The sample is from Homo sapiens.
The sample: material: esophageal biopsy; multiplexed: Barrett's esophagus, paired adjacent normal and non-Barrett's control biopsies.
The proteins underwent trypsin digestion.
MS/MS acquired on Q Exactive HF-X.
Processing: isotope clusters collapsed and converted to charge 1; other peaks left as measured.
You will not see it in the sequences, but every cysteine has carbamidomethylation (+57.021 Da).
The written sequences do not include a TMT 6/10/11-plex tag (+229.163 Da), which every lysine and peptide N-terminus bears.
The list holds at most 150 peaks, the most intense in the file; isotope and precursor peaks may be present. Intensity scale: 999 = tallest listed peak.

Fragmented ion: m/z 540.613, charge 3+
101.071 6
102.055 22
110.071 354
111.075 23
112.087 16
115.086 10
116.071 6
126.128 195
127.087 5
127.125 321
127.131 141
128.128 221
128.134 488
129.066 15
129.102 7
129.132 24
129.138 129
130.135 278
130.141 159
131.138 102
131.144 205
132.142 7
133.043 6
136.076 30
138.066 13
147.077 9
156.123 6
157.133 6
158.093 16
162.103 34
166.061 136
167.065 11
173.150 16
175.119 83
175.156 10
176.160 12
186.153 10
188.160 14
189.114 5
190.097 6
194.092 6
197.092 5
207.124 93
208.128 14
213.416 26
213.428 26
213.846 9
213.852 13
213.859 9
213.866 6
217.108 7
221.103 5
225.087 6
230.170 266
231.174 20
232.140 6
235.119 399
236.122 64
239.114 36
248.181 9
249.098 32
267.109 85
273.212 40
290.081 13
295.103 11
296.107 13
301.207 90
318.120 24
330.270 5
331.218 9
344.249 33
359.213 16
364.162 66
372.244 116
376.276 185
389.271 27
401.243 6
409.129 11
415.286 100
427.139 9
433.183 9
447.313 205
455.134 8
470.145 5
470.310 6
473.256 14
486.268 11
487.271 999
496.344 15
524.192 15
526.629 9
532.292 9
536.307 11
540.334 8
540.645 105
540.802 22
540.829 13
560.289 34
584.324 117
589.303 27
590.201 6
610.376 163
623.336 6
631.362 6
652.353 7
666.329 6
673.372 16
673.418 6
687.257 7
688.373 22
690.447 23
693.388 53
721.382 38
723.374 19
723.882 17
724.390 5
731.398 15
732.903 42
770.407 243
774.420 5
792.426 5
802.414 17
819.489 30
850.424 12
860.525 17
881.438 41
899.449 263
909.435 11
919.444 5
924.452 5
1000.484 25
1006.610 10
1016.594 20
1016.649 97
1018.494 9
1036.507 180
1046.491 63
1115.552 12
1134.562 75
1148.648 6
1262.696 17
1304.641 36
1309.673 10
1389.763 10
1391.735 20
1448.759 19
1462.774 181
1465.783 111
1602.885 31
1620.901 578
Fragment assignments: 376.28 (y1+ +K) | 447.31 (y2+ +A) | 610.38 (y3+ +Y) | 770.41 (y4+ +C) | 899.45 (y5+ +E) | 1036.51 (y6+ +H) | 301.21 (b1+ +A) | 372.24 (b2+ +A) | 487.27 (b3+ +D) | 584.32 (b4+ +P) | 721.38 (b5+ +H) | 850.42 (b6+ +E) | 881.44 (y5-H2O+) | 1018.49 (y6-H2O+) | 1115.55 (y7-H2O+) | 273.21 (a1+) | 344.25 (a2+) | 693.39 (a5+) | 207.12 (internal-PH-CO) | 235.12 (internal-PH) | 239.11 (internal-HE-CO) | 249.10 (internal-HE-H2O) | 267.11 (internal-HE) | 290.08 (internal-EC) | 364.16 (internal-PHE) | 409.13 (internal-HEC-H2O) | 427.14 (internal-HEC) | 524.19 (internal-PHEC) | 590.20 (internal-HECY) | 687.26 (internal-PHECY) | 102.06 (imm. E) | 110.07 (imm. H) | 133.04 (imm. C(cam)) | 136.08 (imm. Y) | 230.17 (intact tag) | 126.13 (reporter) | 127.13 (reporter) | 127.13 (reporter) | 128.13 (reporter) | 128.13 (reporter) | 129.13 (reporter) | 129.14 (reporter) | 130.14 (reporter) | 130.14 (reporter) | 131.14 (reporter) | 131.14 (reporter) | 111.08 (imm. H isotope) | 132.14 (reporter isotope) | 208.13 (internal-PH-CO isotope) | 231.17 (intact tag isotope) | 236.12 (internal-PH isotope)
Sequence: AADPHECYAK
P(correct): 99%
Mods: only the fixed ones | Share of listed intensity explained: 71% | Backbone bonds with an ion: 9 of 9 | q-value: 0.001 | Protein: Albumin (ALB, P02768) | Location: 387-396 | Species: Homo sapiens